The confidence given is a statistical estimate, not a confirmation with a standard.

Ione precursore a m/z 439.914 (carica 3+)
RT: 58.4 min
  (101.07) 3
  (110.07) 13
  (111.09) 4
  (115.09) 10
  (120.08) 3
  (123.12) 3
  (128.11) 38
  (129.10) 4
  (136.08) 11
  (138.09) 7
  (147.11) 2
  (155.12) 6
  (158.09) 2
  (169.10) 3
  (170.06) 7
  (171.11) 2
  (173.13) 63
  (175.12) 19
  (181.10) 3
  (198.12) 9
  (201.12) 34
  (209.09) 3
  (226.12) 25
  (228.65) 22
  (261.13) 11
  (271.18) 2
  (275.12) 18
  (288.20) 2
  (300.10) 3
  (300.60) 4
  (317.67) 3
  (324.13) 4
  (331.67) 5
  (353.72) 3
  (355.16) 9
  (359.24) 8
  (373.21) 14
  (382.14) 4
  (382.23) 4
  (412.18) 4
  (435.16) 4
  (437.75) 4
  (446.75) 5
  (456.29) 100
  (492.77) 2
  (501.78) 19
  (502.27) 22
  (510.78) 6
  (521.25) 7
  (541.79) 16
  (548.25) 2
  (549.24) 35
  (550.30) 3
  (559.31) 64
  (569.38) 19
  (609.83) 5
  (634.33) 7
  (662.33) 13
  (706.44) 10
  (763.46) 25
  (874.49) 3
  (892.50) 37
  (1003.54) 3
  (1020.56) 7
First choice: VTPQEGHLPALR
Match probability: 99%
Mods: none
Matched intensity: 76%
Bonds covered: 11 of 11
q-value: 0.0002
Protein: Retrotransposon-like protein 1 (RTL1, A6NKG5)
Protein positions: 1204-1215
Organism: Homo sapiens
Observed mass: 1316.720 Da
Stretches of unproven order: none
Explained peaks:
175.12,y1
288.20,y2
359.24,y3
456.29,y4
228.65,y4 2+
569.38,y5
706.44,y6
353.72,y6 2+
763.46,y7
382.23,y7 2+
892.50,y8
446.75,y8 2+
1020.56,y9
510.78,y9 2+
559.31,y10 2+
373.21,y10 3+
609.83,y11 2+
201.12,b2
158.09,y1-NH3
271.18,y2-NH3
874.49,y8-H2O
437.75,y8-H2O 2+
1003.54,y9-NH3
501.78,y9-H2O 2+
502.27,y9-NH3 2+
550.30,y10-H2O 2+
173.13,a2
169.10,int. PA
198.12,int. PQ-CO
226.12,int. PQ
324.13,int. EGH
355.16,int. PQE
412.18,int. PQEG
549.24,int. PQEGH
662.33,int. PQEGHL
101.07,imm. Q
110.07,imm. H

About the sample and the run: Sampled organism(s): Homo sapiens. Experimental condition: strain: SH-SY5Y; material: cells; genotype: stably expressing Tau minigene; treatment: Tau minigene pre-mRNA probe pull-down; extract: RNA antisense purification after UV crosslinking. Proteolysis was carried out with trypsin. Data were collected with HCD fragmentation on Q Exactive HF.